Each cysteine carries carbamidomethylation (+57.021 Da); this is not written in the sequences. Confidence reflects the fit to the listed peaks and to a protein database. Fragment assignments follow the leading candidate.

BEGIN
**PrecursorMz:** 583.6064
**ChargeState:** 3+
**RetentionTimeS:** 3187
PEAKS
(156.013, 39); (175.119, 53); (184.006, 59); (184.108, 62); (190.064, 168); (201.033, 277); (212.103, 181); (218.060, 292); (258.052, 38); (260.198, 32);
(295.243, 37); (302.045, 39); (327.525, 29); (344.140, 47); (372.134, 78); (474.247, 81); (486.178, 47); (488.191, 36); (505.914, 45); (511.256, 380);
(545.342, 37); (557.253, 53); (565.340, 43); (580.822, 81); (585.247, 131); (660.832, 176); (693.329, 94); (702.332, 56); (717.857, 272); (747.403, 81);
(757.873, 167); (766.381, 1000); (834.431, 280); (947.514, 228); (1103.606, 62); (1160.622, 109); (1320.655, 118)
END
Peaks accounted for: 545.34 is y4+; 747.40 is y6+ +SD; 834.43 is y7+ +S; 947.51 is y8+ +I; 1103.61 is y10+ +GV; 1160.62 is y11+ +G; 580.82 is y11++; 1320.66 is y12+ +C; 660.83 is y12++; 717.86 is y13++ +N; 766.38 is y14++ +P; 511.26 is y14+++; 218.06 is b2+ +GC; 757.87 is y14-NH3++; 190.06 is a2+; 184.11 is internal PN-CO; 212.10 is internal PN; 372.13 is internal CPN; 486.18 is internal PNCGG; 585.25 is internal PNCGGV
ID: GCPNCGGVISSDRLEK
Confidence: 99%
Modified residues: only the fixed ones; Theoretical neutral mass: 1747.7982 Da; Mass error: -0.4 ppm; Backbone bonds with an ion: 9 of 15; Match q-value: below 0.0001; Protein: Reverse gyrase 2 (rgy2, O67226); Residues: 9-24; Neutral mass: 1747.797 Da

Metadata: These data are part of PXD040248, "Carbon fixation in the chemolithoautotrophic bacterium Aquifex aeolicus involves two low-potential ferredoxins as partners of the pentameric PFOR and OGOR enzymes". The specimen is from Aquifex aeolicus. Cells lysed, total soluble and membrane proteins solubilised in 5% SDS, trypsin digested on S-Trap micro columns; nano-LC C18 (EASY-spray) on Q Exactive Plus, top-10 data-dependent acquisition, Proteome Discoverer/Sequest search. Digestion was done with trypsin. Fragmented using HCD.